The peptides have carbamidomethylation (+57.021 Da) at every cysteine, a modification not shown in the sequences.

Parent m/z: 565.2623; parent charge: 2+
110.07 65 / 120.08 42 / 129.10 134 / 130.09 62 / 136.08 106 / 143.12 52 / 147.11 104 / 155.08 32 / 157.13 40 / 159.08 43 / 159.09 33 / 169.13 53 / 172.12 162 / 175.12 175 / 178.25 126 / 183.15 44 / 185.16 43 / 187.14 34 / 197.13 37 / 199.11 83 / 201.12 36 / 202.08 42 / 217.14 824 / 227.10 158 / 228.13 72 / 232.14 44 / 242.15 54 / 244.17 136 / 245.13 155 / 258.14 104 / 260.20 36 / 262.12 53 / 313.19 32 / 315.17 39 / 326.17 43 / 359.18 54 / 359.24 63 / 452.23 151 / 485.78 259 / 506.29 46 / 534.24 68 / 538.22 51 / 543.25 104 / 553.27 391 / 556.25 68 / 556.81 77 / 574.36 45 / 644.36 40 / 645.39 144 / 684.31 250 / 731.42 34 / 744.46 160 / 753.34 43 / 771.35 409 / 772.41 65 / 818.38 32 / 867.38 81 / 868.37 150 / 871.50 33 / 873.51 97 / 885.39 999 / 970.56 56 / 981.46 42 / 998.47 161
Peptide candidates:
#1 MLNSMTGYGR | firm
Modified residues: none | Formula: C46H76N14O15S2 | Calculated mass: 1128.5056 Da | Precursor mass error: +3.9 ppm | Matched intensity: 57% | Precursor neutral mass: 1128.510 Da | Order taken from the database: G7-Y8
Fragment assignments:
110.07 65 ? / 120.08 42 ? / 129.10 134 ? / 130.09 62 ? / 136.08 106 imm. Y / 143.12 52 ? / 147.11 104 ? / 155.08 32 ? / 157.13 40 ? / 159.08 43 int(TG) / 159.09 33 ? / 169.13 53 ? / 172.12 162 ? / 175.12 175 y1 / 178.25 126 ? / 183.15 44 ? / 185.16 43 ? / 187.14 34 ? / 197.13 37 ? / 199.11 83 ? / 201.12 36 ? / 202.08 42 int(NS) / 217.14 824 a2 / 227.10 158 ? / 228.13 72 int(LN) / 232.14 44 y2 / 242.15 54 ? / 244.17 136 ? / 245.13 155 b2 / 258.14 104 ? / 260.20 36 ? / 262.12 53 ? / 313.19 32 ? / 315.17 39 int(LNS) / 326.17 43 ? / 359.18 54 b3 / 359.24 63 ? / 452.23 151 y4 / 485.78 259 ? / 506.29 46 ? / 534.24 68 ? / 538.22 51 ? / 543.25 104 ? / 553.27 391 y5 / 556.25 68 p-H2O 2+ / 556.81 77 ? / 574.36 45 ? / 644.36 40 ? / 645.39 144 ? / 684.31 250 y6 / 731.42 34 ? / 744.46 160 ? / 753.34 43 y7-H2O / 771.35 409 y7 / 772.41 65 ? / 818.38 32 ? / 867.38 81 y8-H2O / 868.37 150 y8-NH3 / 871.50 33 ? / 873.51 97 ? / 885.39 999 y8 / 970.56 56 ? / 981.46 42 ? / 998.47 161 y9

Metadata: The sample was prepared from Moorella thermoacetica ATCC 39073. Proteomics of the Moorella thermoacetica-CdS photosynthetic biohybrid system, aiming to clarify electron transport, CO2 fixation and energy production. The sample: strain: ATCC 39073. Proteolysis: trypsin. Spectra were recorded on Orbitrap Fusion Lumos using HCD fragmentation.